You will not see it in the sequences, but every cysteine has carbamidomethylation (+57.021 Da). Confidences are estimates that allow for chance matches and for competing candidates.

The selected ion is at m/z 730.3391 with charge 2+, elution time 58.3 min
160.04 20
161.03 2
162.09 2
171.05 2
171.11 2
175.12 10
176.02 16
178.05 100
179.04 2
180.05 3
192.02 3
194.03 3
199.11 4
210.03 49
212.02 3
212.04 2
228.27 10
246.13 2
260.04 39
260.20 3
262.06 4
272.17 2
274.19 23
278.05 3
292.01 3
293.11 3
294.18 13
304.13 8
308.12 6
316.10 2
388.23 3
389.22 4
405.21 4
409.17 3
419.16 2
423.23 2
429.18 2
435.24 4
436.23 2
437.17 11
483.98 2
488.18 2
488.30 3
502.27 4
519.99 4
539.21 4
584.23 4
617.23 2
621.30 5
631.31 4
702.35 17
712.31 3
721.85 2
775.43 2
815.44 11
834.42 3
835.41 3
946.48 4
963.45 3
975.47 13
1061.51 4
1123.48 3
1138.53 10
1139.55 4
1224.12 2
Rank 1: GTYYCIAENGVGR (prob. 99%)
Modifications: only the fixed ones
Precursor mass error: +5.1 ppm
Intensity explained: 16%
Bond coverage: 8 of 12
Measured neutral mass: 1458.664 Da
Fragment matches: 175.12 = y1, 388.23 = y4, 502.27 = y5, 631.31 = y6, 702.35 = y7, 815.44 = y8, 975.47 = y9, 1138.53 = y10, 304.13 = b3-H2O
Probably co-isolated: STFCENVADYPR, 2+, precursor 729.82. Ions: 272.17 = y2, 435.24 = y3, 621.30 = y5, 963.45 = y8, 1123.48 = y9

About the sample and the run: The specimen is from Temnothorax nylanderi. The proteins were cleaved with trypsin. The mass spectrometer used was Q Exactive HF, with HCD as the fragmentation method.